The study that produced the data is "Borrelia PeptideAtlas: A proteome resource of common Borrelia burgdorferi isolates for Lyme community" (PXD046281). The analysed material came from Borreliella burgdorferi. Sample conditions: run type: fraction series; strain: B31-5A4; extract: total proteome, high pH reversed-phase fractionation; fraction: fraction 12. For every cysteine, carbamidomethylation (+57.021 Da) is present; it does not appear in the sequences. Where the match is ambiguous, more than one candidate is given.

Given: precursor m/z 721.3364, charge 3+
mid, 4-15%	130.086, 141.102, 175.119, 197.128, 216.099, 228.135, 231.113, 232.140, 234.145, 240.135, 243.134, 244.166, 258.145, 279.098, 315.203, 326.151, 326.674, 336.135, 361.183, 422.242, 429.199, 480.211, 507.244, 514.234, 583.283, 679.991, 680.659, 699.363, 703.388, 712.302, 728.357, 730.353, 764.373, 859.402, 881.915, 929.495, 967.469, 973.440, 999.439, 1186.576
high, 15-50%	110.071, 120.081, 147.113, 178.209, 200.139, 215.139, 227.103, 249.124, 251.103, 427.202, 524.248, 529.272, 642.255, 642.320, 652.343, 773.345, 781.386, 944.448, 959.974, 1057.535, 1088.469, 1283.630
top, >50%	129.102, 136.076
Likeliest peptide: (ac)-EFM(ox)NGEIPELYEKYEGR - 90%
Modifications: acetylation on the N-terminus and oxidation on M3; Chemical formula: C96H140N22O33S; Precursor error: +9.2 ppm; Observed mass: 2160.987 Da
Annotated peaks:
* 136.08 = imm(Y)
* 642.32 = y10(2+)
* 781.39 = y6
* 652.34 = y5
* 1283.63 = y10
* 944.45 = y7
* 120.08 = imm(F)
* 524.25 = y4
* 1057.54 = y8
* 529.27 = y8(2+)
* 175.12 = y1
* 232.14 = y2
* 361.18 = y3
* 326.67 = y5(2+)
* 1186.58 = y9